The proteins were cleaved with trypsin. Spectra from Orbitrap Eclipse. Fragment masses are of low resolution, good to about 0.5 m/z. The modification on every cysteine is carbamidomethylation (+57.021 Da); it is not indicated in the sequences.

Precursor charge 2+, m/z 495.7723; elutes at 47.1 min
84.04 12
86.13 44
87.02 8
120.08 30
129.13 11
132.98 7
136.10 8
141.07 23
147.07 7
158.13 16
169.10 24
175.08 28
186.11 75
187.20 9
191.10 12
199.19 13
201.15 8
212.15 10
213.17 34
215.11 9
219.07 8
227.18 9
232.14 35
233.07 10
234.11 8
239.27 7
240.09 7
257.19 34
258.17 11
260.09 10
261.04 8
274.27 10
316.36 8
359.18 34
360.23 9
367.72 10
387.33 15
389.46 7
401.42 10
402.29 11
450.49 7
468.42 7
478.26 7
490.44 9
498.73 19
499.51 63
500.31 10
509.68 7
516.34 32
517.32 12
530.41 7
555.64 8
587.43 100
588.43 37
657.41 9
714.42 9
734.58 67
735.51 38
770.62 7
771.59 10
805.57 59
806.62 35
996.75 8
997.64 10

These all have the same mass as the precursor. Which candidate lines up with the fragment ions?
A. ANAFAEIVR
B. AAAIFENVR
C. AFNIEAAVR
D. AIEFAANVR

Select A (ANAFAEIVR). b and y ions matched: 11 for A, 4 for B, 3 for C and 4 for D.

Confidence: 99%
Fragment assignments: 175.08 y1, 274.27 y2, 387.33 y3, 516.34 y4, 587.43 y5, 734.58 y6, 367.72 y6^2+, 805.57 y7, 186.11 b2, 257.19 b3, 169.10 b2-NH3, 239.27 b3-H2O, 240.09 b3-NH3, 158.13 a2 or y1-NH3, 86.13 immonium L/I, 120.08 immonium F, 517.32 y4 M+1, 588.43 y5 M+1, 735.51 y6 M+1, 806.62 y7 M+1